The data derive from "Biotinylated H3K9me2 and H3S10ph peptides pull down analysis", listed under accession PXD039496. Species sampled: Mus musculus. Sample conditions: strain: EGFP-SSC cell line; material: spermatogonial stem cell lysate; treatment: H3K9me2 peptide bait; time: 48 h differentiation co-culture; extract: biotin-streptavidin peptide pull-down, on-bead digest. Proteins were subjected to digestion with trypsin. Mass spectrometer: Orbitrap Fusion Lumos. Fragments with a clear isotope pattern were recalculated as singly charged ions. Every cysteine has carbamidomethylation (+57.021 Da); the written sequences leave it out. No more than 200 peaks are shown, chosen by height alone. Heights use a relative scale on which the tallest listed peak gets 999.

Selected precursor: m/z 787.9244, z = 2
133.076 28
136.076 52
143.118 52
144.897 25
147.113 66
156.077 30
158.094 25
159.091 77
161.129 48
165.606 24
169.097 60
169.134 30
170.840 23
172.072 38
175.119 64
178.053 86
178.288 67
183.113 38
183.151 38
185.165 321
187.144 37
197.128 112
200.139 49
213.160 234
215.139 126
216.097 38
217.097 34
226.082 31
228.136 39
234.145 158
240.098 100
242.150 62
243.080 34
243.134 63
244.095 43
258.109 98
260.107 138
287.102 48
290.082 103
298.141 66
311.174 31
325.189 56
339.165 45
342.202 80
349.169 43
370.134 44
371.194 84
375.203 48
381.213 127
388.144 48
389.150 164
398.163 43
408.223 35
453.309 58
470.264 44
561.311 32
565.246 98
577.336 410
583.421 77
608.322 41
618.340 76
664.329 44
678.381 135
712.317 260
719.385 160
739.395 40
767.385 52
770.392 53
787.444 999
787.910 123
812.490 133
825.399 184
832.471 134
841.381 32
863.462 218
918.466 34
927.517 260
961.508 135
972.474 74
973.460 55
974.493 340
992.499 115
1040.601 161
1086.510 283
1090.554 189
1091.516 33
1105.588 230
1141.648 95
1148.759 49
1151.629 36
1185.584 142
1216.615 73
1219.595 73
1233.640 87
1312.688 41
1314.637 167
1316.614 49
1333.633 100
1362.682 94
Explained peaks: 147.113 y1 | 185.165 a2 | 213.160 b2 | 234.145 y2 | 342.202 b3 | 371.194 internal LEQ | 381.213 y3 | 470.264 b4 | 577.336 y5 | 608.322 y11-H2O^2 | 678.381 y6 | 863.462 y8 | 974.493 y9-H2O | 992.499 y9 | 1105.588 y10 | 1216.615 y11-NH3 | 1233.640 y11 | 1362.682 y12
Best match: VLEQLT[+27.9949]GQTPVFSK
Probability: 90%
PTMs: formylation on T6; Molecular formula: C71H115N17O23; Backbone bonds with an ion: 10 of 13; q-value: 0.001; Protein's organism: Mus musculus; Measured neutral mass: 1573.834 Da; Residues the ladder does not order: V1-L2, G7-Q8, P10-V11